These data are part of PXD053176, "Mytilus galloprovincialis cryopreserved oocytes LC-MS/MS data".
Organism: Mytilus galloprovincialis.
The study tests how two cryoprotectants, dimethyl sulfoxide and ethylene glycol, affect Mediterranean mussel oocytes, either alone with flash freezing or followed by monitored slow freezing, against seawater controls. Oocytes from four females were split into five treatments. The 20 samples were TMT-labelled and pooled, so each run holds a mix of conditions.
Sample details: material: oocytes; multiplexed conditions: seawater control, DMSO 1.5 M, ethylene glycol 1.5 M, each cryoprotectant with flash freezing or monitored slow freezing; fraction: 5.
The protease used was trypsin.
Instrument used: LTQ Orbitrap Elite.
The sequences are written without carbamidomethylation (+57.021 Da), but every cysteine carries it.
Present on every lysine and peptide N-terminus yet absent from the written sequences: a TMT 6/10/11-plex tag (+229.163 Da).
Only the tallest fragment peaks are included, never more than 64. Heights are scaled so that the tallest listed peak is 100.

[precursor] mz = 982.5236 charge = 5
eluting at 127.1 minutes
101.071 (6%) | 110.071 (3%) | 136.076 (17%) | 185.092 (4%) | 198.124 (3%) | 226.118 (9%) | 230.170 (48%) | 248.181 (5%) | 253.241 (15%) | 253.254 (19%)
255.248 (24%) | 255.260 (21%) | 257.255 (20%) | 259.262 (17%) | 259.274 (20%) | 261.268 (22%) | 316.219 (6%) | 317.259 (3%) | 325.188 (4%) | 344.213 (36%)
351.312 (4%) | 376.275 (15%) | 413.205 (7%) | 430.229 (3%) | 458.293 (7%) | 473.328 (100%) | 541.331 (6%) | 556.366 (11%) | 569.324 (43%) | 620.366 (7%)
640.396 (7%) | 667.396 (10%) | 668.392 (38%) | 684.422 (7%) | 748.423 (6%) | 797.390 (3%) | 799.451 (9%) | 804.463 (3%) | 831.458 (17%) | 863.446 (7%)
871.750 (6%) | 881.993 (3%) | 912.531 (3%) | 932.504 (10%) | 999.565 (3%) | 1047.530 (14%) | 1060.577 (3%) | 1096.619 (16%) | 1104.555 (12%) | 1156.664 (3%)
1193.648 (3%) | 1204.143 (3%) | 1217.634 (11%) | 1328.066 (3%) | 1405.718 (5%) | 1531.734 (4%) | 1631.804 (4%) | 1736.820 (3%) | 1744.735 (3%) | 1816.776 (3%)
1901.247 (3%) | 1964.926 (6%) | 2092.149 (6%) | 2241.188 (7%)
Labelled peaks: {"376.275": "y1 +K", "473.328": "y2 +P", "620.366": "y3 +M(+15.99)", "748.423": "y4 +Q", "863.446": "y5 +D", "344.213": "b1 +N", "569.324": "b3 +PQ", "668.392": "b4 +V", "831.458": "b5 +Y", "932.504": "b6 +T", "556.366": "y3-CH4SO", "684.422": "y4-CH4SO", "799.451": "y5-CH4SO", "912.531": "y6-CH4SO", "999.565": "y7-CH4SO", "1096.619": "y8-CH4SO", "1217.634": "b18-NH3(2+)", "316.219": "a1", "541.331": "a3", "640.396": "a4", "185.092": "PS internal", "198.124": "PQ-CO internal", "226.118": "PQ internal", "325.188": "PQV internal", "413.205": "PSLD internal", "101.071": "imm Q", "110.071": "imm H", "136.076": "imm Y", "230.170": "tag ion"}
Best hit: NPQVYTNGLQADVHDKPDQLEKPLTMQPSLDQM(+15.99)PK, probability 90%
Chemical formula: C204[13C]16H355N51[15N]4O66S2
Calculated monoisotopic mass: 4907.5973 Da
Share of listed intensity explained: 62%
Cleavages seen: 10 of 34
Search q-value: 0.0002
Source protein: Vitellogenin (MGAL_10B083961, A0A8B6F3S5)
Location: 311-345